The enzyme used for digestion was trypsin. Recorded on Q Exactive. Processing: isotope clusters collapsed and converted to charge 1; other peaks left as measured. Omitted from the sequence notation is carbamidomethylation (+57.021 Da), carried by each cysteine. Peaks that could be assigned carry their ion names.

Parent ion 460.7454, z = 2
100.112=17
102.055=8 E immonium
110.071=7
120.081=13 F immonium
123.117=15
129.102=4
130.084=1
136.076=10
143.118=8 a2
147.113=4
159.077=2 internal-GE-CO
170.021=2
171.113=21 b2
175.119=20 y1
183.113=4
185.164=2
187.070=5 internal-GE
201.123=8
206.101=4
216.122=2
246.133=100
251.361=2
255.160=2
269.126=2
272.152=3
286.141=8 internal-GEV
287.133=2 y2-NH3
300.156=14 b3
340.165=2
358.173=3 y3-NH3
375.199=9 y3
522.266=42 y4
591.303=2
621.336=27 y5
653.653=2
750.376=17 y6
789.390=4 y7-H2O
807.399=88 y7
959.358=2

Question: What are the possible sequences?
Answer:
  IGEVFAER (0.99)